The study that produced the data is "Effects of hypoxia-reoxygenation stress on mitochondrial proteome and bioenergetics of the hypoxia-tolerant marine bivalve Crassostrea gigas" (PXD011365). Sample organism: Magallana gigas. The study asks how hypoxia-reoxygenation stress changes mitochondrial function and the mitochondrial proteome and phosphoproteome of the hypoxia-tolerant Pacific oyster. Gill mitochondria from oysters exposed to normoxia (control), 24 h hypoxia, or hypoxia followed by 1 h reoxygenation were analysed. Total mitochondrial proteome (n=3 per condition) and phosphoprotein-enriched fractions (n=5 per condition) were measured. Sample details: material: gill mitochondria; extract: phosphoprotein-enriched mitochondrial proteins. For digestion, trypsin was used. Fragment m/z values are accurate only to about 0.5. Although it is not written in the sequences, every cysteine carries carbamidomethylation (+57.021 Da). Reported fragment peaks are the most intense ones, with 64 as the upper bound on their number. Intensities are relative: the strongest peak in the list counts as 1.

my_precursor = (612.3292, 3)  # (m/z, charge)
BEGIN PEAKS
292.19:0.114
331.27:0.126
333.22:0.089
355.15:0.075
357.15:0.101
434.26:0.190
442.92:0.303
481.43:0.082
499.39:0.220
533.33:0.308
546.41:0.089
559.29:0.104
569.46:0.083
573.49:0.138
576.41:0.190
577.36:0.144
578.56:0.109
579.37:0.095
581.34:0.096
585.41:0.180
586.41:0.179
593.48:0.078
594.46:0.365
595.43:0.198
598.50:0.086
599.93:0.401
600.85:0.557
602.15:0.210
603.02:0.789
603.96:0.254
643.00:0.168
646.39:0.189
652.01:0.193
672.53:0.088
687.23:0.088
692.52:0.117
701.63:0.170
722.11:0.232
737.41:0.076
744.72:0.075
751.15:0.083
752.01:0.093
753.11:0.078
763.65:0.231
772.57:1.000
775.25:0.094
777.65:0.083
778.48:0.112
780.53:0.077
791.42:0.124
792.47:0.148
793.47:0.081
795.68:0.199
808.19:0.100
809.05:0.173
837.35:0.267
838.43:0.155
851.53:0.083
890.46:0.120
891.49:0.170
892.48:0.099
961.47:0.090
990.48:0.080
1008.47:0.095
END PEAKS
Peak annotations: 292.19 -> b2, 434.26 -> y3, 533.33 -> y4, 593.48 -> a5, 646.39 -> y5, 652.01 -> b11++, 672.53 -> y11++, 701.63 -> b12++, 722.11 -> y12++, 751.15 -> b13++, 772.57 -> y13++
Possible identities:
#1 YQTVEKPETLLVVCR (secure, 99%)
Modifications: only the fixed ones
Elemental formula: C81H135N21O25S
Precursor mass error: -0.1 ppm
Matched intensity: 24%
Bonds covered: 7 of 14
Order not shown by the fragments: Y1-Q2, E5-L10, C14-R15